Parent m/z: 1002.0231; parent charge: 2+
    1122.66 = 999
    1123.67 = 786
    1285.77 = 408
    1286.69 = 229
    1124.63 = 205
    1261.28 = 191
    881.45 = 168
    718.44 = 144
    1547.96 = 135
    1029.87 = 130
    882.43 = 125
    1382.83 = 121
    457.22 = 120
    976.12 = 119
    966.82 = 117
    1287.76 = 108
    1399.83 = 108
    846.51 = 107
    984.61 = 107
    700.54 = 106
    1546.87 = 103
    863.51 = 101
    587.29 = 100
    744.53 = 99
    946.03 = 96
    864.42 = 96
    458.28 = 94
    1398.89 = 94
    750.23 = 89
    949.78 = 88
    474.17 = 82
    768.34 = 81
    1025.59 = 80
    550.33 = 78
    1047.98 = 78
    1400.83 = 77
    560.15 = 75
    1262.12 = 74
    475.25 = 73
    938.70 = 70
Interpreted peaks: 457.22 is y4 | 1025.59 is y8 | 1122.66 is y9 +P | 1285.77 is y10 +Y | 1398.89 is y11 +L | 458.28 is b4 | 881.45 is b7 +FLY | 1399.83 is b11 | 1546.87 is b12 +F | 587.29 is b5-18 | 863.51 is b7-18 | 718.44 is b6 or y6 | 1123.67 is y9 13C | 1286.69 is y10 13C | 1400.83 is b11 13C
Possible identities: {"LSQEFLYPH[Carbamidomethyl]LNFPNVK": 0.70}
Measured neutral mass: 2002.032 Da

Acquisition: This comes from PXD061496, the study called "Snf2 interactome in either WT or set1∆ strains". Sample organism: Saccharomyces cerevisiae. The sample: material: Snf2-GFP affinity purification; extract: GFP nanobody pull-down, in-gel trypsin digest. Digested with trypsin. Spectrometer: Orbitrap Fusion. Fragments were measured at unit resolution, so match them within 0.5 m/z.